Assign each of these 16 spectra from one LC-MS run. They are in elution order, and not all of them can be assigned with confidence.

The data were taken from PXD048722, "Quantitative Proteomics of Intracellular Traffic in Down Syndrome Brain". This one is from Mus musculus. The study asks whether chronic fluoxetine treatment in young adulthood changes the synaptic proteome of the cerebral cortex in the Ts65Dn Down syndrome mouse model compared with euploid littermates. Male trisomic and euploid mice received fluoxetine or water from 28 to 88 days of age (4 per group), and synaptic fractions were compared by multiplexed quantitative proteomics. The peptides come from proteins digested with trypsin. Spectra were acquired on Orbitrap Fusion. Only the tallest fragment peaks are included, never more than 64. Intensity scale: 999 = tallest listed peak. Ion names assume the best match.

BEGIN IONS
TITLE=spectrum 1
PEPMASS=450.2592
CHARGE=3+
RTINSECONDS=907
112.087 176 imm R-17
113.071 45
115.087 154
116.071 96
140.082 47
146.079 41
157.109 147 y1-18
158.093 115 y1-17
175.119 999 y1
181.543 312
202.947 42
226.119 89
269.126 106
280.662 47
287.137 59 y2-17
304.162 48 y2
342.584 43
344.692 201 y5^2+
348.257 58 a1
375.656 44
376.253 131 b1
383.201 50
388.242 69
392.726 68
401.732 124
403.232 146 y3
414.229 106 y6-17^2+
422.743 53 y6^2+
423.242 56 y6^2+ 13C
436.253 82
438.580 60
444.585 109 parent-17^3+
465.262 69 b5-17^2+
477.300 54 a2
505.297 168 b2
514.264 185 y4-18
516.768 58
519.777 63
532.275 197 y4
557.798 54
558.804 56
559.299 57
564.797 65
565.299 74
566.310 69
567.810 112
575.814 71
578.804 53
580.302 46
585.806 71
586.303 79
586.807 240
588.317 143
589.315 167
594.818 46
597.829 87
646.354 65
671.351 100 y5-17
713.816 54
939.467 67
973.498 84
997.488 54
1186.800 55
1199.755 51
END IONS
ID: (tmtpro)-AERREVER
Confidence: 98%
PTMs: a TMTpro tag on the N-terminus | Stretches of unproven order: none

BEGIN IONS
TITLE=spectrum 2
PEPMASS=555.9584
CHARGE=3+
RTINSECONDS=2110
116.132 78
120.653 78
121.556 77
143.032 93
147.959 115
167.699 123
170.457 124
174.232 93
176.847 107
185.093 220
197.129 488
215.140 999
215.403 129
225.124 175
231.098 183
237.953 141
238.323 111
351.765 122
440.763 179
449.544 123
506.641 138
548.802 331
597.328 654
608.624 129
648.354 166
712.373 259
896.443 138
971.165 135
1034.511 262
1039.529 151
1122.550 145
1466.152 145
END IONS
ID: not identified

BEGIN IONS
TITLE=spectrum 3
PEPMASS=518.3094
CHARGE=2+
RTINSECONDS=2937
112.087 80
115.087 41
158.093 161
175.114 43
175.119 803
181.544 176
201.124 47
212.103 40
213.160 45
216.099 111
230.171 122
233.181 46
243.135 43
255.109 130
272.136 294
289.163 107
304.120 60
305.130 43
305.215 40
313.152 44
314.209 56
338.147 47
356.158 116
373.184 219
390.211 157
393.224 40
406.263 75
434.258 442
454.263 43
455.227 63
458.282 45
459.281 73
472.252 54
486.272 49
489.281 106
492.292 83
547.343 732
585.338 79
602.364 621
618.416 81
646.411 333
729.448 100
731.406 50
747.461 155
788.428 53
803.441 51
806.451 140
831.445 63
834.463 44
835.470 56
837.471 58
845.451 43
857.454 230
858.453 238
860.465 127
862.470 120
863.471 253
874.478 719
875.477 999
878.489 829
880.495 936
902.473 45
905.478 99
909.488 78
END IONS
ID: unassigned

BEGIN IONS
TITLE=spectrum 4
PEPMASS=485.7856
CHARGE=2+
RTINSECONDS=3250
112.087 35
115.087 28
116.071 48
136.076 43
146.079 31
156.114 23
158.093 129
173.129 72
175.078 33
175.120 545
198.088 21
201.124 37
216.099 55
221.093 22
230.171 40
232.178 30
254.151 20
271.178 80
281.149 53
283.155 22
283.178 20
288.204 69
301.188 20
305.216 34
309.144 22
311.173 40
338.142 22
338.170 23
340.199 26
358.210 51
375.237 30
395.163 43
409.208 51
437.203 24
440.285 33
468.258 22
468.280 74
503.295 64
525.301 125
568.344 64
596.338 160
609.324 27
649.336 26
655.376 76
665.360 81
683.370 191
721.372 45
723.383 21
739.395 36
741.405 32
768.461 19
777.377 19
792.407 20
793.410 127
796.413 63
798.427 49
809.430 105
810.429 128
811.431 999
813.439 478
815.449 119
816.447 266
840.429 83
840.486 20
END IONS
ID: no confident match

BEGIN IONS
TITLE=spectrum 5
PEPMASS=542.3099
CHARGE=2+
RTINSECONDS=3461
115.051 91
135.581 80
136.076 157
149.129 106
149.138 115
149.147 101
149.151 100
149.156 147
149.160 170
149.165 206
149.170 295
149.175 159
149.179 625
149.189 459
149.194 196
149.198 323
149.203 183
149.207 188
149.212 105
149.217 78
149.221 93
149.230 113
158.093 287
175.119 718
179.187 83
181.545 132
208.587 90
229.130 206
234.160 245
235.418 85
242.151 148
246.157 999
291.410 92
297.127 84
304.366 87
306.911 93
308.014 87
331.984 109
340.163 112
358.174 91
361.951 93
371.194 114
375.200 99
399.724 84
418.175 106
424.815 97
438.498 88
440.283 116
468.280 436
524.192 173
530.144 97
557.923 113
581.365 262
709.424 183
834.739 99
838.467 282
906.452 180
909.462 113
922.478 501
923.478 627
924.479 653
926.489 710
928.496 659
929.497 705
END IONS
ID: unknown

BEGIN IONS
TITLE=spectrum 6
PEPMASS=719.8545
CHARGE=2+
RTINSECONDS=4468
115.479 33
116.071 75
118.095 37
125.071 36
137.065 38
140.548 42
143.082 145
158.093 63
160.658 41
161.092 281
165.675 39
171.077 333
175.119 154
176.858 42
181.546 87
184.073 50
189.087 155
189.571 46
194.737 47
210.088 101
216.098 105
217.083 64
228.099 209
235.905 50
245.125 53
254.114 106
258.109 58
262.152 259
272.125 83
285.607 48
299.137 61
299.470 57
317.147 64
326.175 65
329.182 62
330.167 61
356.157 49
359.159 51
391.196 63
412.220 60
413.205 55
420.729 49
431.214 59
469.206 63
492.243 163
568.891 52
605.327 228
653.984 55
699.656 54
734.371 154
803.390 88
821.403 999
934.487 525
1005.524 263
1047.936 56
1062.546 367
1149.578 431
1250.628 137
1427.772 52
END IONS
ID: no confident match

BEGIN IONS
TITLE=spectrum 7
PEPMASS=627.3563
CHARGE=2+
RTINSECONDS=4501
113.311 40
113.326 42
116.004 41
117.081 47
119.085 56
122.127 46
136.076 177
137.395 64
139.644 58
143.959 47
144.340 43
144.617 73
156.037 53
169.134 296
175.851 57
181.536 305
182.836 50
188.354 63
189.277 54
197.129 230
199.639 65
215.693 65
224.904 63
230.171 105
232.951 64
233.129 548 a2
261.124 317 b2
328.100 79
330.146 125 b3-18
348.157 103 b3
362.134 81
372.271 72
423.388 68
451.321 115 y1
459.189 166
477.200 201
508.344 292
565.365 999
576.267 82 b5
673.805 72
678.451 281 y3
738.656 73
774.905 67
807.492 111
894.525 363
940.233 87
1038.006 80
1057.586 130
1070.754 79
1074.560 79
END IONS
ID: (ac)-AFSDIQVK(tmtpro)
Confidence: 35%

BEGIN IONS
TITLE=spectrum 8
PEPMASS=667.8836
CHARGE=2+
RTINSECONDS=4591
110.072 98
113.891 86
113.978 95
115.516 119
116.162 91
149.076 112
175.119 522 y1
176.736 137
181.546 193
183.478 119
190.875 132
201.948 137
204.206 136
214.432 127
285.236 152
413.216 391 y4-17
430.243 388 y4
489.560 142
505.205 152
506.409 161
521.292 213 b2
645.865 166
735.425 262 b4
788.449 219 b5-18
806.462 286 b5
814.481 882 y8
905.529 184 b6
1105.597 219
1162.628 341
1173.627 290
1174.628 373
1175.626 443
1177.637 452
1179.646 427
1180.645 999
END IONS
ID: (tmtpro)-TDLTAVPASR
Confidence: 80%

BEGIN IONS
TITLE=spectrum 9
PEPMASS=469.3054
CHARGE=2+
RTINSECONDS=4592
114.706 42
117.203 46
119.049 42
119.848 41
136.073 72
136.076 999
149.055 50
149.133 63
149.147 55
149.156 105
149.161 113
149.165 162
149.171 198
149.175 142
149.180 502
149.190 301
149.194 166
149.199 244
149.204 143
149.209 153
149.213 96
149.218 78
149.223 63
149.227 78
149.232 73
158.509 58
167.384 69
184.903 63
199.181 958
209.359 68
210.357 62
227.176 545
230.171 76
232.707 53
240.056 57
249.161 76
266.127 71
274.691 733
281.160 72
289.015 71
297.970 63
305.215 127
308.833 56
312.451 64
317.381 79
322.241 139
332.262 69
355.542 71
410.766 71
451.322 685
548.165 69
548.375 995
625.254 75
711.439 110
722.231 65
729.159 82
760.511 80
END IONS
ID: unidentified

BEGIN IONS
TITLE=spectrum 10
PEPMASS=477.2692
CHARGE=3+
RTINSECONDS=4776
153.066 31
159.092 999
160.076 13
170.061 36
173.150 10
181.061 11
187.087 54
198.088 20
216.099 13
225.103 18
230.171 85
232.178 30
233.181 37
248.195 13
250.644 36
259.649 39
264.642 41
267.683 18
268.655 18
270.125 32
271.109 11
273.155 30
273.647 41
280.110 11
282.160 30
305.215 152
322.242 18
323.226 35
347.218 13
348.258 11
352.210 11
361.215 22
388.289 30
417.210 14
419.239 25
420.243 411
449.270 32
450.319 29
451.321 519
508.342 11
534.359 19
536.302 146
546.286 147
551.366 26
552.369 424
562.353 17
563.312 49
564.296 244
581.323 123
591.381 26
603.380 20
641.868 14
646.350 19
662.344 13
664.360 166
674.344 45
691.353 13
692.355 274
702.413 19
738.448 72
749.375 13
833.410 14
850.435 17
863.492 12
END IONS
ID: no confident match

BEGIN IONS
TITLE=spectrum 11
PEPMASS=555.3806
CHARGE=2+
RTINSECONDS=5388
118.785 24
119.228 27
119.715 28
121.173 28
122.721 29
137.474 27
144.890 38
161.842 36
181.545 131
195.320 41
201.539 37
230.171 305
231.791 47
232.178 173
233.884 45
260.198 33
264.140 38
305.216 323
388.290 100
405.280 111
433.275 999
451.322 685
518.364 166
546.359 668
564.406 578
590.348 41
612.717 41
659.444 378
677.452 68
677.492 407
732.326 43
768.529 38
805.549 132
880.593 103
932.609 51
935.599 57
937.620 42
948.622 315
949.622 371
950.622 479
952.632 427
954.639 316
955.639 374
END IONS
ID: unassigned

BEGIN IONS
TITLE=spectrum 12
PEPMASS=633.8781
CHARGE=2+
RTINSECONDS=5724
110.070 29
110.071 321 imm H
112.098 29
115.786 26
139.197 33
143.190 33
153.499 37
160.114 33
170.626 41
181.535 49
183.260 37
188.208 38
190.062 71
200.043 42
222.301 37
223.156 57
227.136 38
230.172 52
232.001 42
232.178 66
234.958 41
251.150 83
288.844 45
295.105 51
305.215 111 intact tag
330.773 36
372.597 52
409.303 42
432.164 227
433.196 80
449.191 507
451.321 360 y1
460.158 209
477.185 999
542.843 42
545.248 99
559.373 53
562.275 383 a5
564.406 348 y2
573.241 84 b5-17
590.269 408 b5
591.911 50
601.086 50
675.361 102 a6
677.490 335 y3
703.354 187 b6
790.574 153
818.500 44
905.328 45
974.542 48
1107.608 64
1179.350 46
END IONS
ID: (ac)-NHPAQLIK(tmtpro)
Confidence: 30%

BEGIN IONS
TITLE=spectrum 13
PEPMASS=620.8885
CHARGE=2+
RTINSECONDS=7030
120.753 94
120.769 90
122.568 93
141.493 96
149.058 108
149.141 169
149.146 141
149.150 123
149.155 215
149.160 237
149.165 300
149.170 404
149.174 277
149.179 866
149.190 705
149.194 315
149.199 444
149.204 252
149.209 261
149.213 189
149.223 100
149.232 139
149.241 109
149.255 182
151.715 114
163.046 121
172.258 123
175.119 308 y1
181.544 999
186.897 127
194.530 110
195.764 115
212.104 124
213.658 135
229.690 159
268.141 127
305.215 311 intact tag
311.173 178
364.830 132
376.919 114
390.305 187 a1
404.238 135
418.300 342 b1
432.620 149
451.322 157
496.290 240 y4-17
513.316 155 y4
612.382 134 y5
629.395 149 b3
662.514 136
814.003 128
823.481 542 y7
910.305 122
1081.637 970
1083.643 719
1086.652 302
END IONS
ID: (tmtpro)-LPNVPLQR
Confidence: 40%

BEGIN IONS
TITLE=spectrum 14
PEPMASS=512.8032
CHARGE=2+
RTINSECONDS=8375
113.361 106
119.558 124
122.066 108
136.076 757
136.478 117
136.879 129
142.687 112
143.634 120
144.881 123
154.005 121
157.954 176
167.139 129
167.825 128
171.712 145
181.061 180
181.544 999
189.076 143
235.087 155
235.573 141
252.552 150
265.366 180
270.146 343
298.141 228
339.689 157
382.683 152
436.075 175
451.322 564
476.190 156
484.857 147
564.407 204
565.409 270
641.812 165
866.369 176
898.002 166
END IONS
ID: unidentified

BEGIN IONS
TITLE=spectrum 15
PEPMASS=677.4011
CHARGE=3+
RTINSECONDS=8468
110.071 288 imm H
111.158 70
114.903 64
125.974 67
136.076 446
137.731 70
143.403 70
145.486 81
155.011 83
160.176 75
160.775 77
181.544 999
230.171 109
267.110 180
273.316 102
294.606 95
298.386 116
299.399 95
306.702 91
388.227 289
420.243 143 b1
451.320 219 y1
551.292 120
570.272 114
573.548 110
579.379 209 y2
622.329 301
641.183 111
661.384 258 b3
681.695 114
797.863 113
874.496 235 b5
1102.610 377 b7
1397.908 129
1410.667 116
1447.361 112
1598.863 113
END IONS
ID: (tmtpro)-DLQVNVEHLVQK(tmtpro)
Confidence: 90%
PTMs: a TMTpro tag on the N-terminus and a TMTpro tag on K12 | Stretches of unproven order: L2-Q3, V4-N5, V6-E7, H8-V10

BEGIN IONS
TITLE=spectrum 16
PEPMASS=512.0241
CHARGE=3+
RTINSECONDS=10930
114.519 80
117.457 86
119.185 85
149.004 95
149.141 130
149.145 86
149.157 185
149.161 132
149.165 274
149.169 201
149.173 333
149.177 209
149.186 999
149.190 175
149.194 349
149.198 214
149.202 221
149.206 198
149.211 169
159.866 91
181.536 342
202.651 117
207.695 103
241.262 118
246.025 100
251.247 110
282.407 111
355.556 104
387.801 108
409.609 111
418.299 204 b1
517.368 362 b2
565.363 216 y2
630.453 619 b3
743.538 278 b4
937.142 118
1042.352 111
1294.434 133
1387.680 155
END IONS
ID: (tmtpro)-LVIILLNK(tmtpro)
Confidence: 80%